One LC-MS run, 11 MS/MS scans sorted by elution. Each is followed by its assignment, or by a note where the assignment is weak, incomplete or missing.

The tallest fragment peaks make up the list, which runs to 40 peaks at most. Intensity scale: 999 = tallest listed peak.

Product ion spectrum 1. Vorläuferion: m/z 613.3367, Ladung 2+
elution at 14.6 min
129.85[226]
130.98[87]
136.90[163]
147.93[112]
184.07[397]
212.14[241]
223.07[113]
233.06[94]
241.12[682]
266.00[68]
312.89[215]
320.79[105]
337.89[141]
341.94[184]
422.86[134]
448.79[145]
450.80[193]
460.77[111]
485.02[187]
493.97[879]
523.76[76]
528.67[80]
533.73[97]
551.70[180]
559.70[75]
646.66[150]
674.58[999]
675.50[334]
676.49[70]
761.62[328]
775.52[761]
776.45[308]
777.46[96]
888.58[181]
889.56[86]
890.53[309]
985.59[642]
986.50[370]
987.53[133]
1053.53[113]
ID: EAHLTKDQRK
ID confidence: fairly confident
Close rivals: none in contention
Mods: none
Formula: C51H88N18O17
Calculated mass: 1224.6575 Da
Mass error: +1.1 ppm
Explained intensity: 29%
Source protein: TBCC domain-containing protein 1 (TBCCD1, Q9NVR7)
Annotated peaks: [(337.89, "y5²⁺ or b3"), (674.58, "y5"), (675.50, "y5+i"), (775.52, "y6"), (776.45, "y6+i"), (888.58, "y7"), (889.56, "y7+i")]

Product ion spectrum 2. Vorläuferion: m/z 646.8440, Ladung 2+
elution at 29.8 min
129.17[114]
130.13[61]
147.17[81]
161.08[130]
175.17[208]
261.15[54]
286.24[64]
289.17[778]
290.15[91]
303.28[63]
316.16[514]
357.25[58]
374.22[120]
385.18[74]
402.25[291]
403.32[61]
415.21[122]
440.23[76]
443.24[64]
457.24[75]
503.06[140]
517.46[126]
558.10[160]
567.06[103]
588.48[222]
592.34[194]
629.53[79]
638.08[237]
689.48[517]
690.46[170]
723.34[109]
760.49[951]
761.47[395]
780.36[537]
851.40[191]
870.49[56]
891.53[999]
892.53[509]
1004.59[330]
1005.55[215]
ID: GCQLMATATLKR
ID confidence: fairly confident
Close rivals: none in contention
Source protein: Serine/threonine-protein kinase MRCK beta (CDC42BPB, Q9Y5S2)
Annotated peaks: [(161.08, "b2"), (175.17, "y1"), (261.15, "a3"), (286.24, "y2-NH3"), (289.17, "b3"), (303.28, "y2"), (374.22, "a4"), (385.18, "b4-NH3"), (402.25, "b4"), (403.32, "b4+i"), (503.06, "y9²⁺"), (517.46, "y4"), (558.10, "y10-H2O²⁺"), (567.06, "y10²⁺"), (588.48, "y5"), (638.08, "parent-H2O²⁺"), (689.48, "y6"), (690.46, "y6+i"), (760.49, "y7"), (761.47, "y7+i"), (891.53, "y8"), (892.53, "y8+i"), (1004.59, "y9"), (1005.55, "y9+i")]

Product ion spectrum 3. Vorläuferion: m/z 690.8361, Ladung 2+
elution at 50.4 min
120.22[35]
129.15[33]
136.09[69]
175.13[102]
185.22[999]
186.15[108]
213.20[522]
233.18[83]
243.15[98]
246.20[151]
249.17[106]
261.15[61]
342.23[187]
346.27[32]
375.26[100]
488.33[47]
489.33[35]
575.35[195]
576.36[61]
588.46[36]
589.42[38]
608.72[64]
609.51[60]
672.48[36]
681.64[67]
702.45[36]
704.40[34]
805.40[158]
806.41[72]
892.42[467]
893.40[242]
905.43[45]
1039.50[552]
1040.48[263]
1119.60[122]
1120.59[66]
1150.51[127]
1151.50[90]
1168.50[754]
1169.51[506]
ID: SMENLQSCISLR
ID confidence: fairly confident
Close rivals: none in contention
Source protein: Leucine-rich repeat and IQ domain-containing protein 3 (LRRIQ3, A6PVS8)
Annotated peaks: [(175.13, "y1"), (375.26, "y3"), (488.33, "y4"), (575.35, "b5"), (576.36, "b5+i"), (893.40, "b8")]

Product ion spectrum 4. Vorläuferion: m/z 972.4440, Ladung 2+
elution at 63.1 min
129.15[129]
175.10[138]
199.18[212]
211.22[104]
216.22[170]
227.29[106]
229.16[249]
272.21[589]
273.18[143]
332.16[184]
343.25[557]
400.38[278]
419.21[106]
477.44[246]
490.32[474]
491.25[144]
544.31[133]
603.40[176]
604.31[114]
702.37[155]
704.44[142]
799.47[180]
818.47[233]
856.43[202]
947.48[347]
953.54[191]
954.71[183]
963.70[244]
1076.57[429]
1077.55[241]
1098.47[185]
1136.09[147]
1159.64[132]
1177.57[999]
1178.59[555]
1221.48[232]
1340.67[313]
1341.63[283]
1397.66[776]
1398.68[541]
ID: LDCSQGYTEENTIFAPR
ID confidence: fairly confident
Close rivals: none in contention
Source protein: Protein PBDC1 (PBDC1, Q9BVG4)
Annotated peaks: [(175.10, "y1"), (211.22, "b2-H2O"), (229.16, "b2"), (272.21, "y2"), (332.16, "b3"), (343.25, "y3"), (419.21, "b4"), (490.32, "y4"), (491.25, "y4+i"), (603.40, "y5"), (604.31, "b6"), (704.44, "y6"), (818.47, "y7"), (947.48, "y8"), (963.70, "parent-H2O²⁺"), (1076.57, "y9"), (1077.55, "y9+i"), (1098.47, "a10"), (1159.64, "y10-H2O"), (1177.57, "y10"), (1178.59, "y10+i"), (1340.67, "y11"), (1397.66, "y12"), (1398.68, "y12+i")]

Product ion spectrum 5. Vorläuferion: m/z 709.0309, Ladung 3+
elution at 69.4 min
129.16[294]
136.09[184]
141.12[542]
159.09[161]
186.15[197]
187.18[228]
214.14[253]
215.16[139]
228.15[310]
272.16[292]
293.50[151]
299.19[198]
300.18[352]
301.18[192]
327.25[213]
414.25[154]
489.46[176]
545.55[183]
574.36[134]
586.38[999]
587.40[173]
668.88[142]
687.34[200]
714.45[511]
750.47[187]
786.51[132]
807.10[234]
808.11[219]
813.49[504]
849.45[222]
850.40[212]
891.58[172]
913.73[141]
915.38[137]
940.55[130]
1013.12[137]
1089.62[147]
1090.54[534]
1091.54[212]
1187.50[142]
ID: IWNVIYEENCFKPQTIK
ID confidence: fairly confident
Close rivals: none in contention
Source protein: ERO1-like protein alpha (ERO1A, Q96HE7)
Annotated peaks: [(129.16, "y1-H2O"), (136.09, "imm Y"), (159.09, "imm W"), (272.16, "a2"), (300.18, "b2"), (414.25, "b3"), (489.46, "y4"), (586.38, "y5"), (587.40, "y5+i"), (668.88, "y11²⁺"), (714.45, "y6"), (750.47, "y12²⁺"), (807.10, "y13²⁺"), (913.73, "y15²⁺")]

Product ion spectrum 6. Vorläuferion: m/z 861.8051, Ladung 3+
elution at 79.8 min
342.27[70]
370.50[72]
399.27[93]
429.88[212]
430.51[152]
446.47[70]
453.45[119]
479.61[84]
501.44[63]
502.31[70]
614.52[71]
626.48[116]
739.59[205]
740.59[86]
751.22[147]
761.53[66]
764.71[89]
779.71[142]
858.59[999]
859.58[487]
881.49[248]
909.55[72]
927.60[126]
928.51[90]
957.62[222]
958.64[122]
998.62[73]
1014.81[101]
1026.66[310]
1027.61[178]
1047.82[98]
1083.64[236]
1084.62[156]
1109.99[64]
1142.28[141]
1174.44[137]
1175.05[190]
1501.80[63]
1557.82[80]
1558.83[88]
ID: GRAEVLISTVGPEDCVVPFLTRPK
ID confidence: fairly confident
Close rivals: none in contention
Source protein: Methionine--tRNA ligase, cytoplasmic (MARS1, P56192)
Annotated peaks: [(370.50, "b7²⁺"), (429.88, "y7²⁺"), (479.61, "y8²⁺"), (501.44, "y4"), (614.52, "y5"), (626.48, "b6"), (739.59, "b7"), (740.59, "b7+i"), (751.22, "y13²⁺"), (761.53, "y6"), (764.71, "b15²⁺"), (779.71, "y14²⁺"), (858.59, "y7"), (859.58, "y7+i"), (909.55, "b9-H2O"), (927.60, "b9"), (928.51, "b9+i"), (957.62, "y8"), (958.64, "y8+i"), (998.62, "a10"), (1026.66, "b10"), (1027.61, "b10+i"), (1083.64, "b11"), (1084.62, "b11+i"), (1557.82, "y14"), (1558.83, "y14+i")]

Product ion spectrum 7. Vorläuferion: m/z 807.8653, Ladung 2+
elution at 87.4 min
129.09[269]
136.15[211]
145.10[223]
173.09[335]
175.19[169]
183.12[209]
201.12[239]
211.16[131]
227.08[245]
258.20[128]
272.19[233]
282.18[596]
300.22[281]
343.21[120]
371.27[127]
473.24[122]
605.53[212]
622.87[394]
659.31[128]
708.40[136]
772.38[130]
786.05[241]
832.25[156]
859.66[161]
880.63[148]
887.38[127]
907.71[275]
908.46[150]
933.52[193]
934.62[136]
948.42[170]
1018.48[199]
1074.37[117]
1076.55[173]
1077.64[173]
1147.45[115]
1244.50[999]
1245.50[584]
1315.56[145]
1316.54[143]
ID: LSVAPEMDIMDYCK
ID confidence: fairly confident
Close rivals: none in contention
Source protein: Ubiquitin thioesterase otulin (OTULIN, Q96BN8)
Annotated peaks: [(129.09, "y1-H2O"), (136.15, "imm Y"), (173.09, "a2"), (183.12, "b2-H2O"), (201.12, "b2"), (272.19, "a3"), (282.18, "b3-H2O"), (300.22, "b3"), (343.21, "a4"), (371.27, "b4"), (622.87, "y10²⁺"), (659.31, "y5"), (772.38, "y6"), (887.38, "y7"), (1018.48, "y8"), (1147.45, "y9"), (1244.50, "y10"), (1245.50, "y10+i"), (1315.56, "y11"), (1316.54, "y11+i")]

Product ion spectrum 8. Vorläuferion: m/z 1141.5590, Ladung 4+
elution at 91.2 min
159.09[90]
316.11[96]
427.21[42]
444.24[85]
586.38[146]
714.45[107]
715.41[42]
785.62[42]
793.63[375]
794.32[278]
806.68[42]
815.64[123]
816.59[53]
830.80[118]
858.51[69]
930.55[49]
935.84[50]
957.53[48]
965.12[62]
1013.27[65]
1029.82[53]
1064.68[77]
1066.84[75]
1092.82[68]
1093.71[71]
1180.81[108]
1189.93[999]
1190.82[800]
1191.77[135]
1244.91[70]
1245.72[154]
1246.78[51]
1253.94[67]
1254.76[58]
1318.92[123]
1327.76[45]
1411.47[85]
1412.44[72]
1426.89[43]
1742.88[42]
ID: DGTAYYFHLQTFQGIWEQPPGCPLNTSHLTREEIQSAVTK
ID confidence: tentative
Close rivals: none in contention
Annotated peaks: [(159.09, "imm W"), (793.63, "y22³⁺"), (815.64, "b14²⁺"), (858.51, "y8-NH3"), (965.12, "b16²⁺"), (1029.82, "b17²⁺"), (1092.82, "y20²⁺"), (1093.71, "b18²⁺"), (1180.81, "y22-H2O²⁺"), (1189.93, "y22²⁺"), (1253.94, "y23²⁺"), (1411.47, "y25²⁺"), (1742.88, "b15")]

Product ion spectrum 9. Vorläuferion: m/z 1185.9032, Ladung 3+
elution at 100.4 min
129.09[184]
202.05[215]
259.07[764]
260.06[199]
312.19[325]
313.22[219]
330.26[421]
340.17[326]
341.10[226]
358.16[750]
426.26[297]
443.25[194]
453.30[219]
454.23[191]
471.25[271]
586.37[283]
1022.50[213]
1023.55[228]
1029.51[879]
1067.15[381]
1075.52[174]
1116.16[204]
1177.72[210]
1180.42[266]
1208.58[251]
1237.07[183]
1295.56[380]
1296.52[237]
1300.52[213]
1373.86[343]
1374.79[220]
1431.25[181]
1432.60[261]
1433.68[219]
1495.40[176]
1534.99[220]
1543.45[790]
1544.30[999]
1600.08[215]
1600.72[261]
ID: SNGVLPELFQCHGTADELVLHSWAEETNSMLK
ID confidence: fairly confident
Close rivals: none in contention
Source protein: Lysophospholipase-like protein 1 (LYPLAL1, Q5VWZ2)
Annotated peaks: [(129.09, "y1-H2O"), (202.05, "b2"), (259.07, "b3"), (340.17, "b4-H2O"), (358.16, "b4"), (443.25, "a5"), (453.30, "b5-H2O"), (471.25, "b5"), (1022.50, "y9"), (1029.51, "y27³⁺"), (1067.15, "y28³⁺"), (1116.16, "y20²⁺"), (1208.58, "y10"), (1295.56, "y11"), (1296.52, "y11+i"), (1300.52, "y23²⁺"), (1373.86, "y24²⁺"), (1432.60, "y12"), (1433.68, "y12+i"), (1543.45, "y27²⁺"), (1600.08, "y28²⁺")]

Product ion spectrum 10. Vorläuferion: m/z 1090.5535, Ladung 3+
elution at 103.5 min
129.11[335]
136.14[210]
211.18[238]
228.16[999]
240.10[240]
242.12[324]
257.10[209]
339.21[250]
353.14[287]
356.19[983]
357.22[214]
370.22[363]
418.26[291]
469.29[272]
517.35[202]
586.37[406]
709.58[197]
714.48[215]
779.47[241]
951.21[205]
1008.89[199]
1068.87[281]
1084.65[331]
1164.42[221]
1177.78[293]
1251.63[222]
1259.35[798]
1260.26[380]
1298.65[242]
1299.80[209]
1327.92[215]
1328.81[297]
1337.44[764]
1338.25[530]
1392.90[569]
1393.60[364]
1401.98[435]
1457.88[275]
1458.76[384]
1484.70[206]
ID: VQQLQGVYSLQEQHFWTLCSDVYVGTLK
ID confidence: fairly confident
Close rivals: none in contention
Source protein: Zinc transporter 7 (SLC30A7, Q8NEW0)
Annotated peaks: [(129.11, "y1-H2O"), (136.14, "imm Y"), (211.18, "b2-NH3"), (228.16, "b2"), (242.12, "y2-H2O"), (339.21, "b3-NH3"), (356.19, "b3"), (357.22, "b3+i"), (418.26, "y4"), (469.29, "b4"), (517.35, "y5"), (779.47, "y7"), (1177.78, "y20²⁺"), (1259.35, "y21²⁺"), (1298.65, "y12"), (1299.80, "y12+i"), (1337.44, "y23²⁺"), (1457.88, "y25²⁺"), (1484.70, "y13 or b13-NH3")]

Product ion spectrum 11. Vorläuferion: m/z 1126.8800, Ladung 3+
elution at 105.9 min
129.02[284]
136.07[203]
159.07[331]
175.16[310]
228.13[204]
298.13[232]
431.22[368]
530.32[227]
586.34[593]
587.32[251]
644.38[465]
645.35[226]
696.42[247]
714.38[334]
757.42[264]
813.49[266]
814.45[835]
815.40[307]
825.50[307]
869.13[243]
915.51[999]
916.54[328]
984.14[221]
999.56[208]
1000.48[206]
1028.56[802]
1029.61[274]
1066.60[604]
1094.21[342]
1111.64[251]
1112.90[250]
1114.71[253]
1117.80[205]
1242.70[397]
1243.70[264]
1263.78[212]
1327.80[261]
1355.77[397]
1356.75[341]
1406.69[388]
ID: TAGHFVQEEDYEWGSSSILDVLTGINVQQR
ID confidence: confident
Close rivals: none in contention
Mods: none
Formula: C148H224N40O51
Calculated mass: 3377.6164 Da
Mass error: +0.5 ppm
Explained intensity: 65%
Source protein: DNA topoisomerase 2-binding protein 1 (TOPBP1, Q92547)
Annotated peaks: [(136.07, "imm Y"), (159.07, "imm W"), (175.16, "y1"), (298.13, "b6-H2O²⁺"), (431.22, "y3"), (530.32, "y4"), (644.38, "y5"), (645.35, "y5+i"), (757.42, "y6"), (814.45, "y7"), (815.40, "y7+i"), (825.50, "b14²⁺"), (869.13, "b15²⁺"), (915.51, "y8"), (916.54, "y8+i"), (999.56, "b9"), (1028.56, "y9"), (1029.61, "y9+i"), (1117.80, "b20-H2O²⁺"), (1242.70, "y11"), (1243.70, "y11+i"), (1355.77, "y12"), (1356.75, "y12+i"), (1406.69, "b12")]

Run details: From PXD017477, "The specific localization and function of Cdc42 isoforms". Biological source: Homo sapiens. The study asks whether the two splice isoforms of CDC42, the ubiquitous (CDC42u) and the brain isoform (CDC42b), bind different partners. GFP-tagged constitutively active forms of each isoform, and a GFP-only control, were expressed in HEK cells and pulled down with GFP-Trap beads. Co-precipitated proteins were identified by LC-MS/MS with 4 replicates per condition. GFP-Trap pull-down from transfected HEK cell lysates, on-bead trypsin/LysC digestion, C18 StageTip desalting; nanoLC C18 50 cm, 100 min gradient, Orbitrap Fusion with HCD and ion-trap MS/MS; Sequest HT/Proteome Discoverer search results (.msf). The sample was digested using trypsin. Spectra were recorded on Orbitrap Fusion using HCD fragmentation. MS2 resolution: low (0.5 m/z tolerance).